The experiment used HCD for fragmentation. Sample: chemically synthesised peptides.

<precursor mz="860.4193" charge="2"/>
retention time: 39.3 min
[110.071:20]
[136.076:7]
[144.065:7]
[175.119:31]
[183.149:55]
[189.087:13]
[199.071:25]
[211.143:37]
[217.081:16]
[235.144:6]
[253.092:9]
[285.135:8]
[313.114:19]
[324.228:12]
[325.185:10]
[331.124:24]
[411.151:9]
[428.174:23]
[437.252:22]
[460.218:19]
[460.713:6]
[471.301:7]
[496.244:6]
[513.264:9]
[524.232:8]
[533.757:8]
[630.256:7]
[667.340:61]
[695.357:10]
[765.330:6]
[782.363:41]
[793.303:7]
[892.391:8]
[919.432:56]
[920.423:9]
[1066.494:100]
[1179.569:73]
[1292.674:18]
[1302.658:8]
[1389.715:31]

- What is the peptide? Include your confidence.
  DTNPIIFHDTEYVR 99%

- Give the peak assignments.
    1066.494 y8
  1179.569 y9
  667.340 y5
  919.432 y7
  183.149 internal PI-CO
  782.363 y6
  211.143 internal PI
  1389.715 y11
  175.119 y1
  199.071 b2-H2O
  331.124 b3
  428.174 b4
  437.252 y3
  110.071 imm H
  460.218 y7++
  313.114 b3-H2O
  1292.674 y10
  217.081 b2
  189.087 a2
  324.228 internal PII
  695.357 y11++
  325.185 internal NPI
  253.092 internal HD
  411.151 b4-NH3
  524.232 b5-NH3
  285.135 internal FH
  533.757 y8++
  136.076 imm Y
  765.330 y6-NH3

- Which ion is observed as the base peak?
  The ion at m/z 1066.494 is y8, corresponding to the last 8 residues (FHDTEYVR), charge 1+.